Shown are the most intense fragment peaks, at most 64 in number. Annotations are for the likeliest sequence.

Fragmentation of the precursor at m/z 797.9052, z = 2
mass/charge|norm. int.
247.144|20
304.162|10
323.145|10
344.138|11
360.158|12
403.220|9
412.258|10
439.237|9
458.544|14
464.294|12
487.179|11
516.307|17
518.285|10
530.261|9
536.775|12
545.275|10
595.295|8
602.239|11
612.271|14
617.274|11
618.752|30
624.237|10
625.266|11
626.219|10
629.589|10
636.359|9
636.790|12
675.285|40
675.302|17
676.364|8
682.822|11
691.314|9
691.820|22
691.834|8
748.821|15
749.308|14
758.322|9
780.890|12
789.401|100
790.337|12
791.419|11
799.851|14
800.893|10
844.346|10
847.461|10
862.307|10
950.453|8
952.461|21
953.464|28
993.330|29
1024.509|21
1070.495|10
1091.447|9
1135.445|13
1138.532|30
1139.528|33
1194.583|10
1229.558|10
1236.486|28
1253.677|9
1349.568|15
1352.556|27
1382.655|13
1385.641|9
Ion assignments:
- y7, 789.40
- y10 isotope, 1139.53
- y10, 1138.53
- y8, 952.46
- y4, 516.31
- y12, 1382.66
- int. LMD, 360.16
- y12-18^2, 682.82
- y2, 304.16
- y3, 403.22
- y12^2, 691.83
- b9, 950.45
First choice: IVLMDAYGSELVER (0.99)
Modifications: none
Molecular formula: C70H115N17O23S
Theoretical neutral mass: 1593.8072 Da
Error: -7.1 ppm
Share of listed intensity explained: 28%
Cleavages seen: 8 of 13
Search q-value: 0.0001

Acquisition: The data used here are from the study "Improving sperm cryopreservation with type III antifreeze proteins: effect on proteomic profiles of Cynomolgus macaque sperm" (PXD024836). Experimental condition: organism: Macaca fascicularis; material: sperm. The proteins underwent trypsin digestion. Spectra were acquired on timsTOF Pro.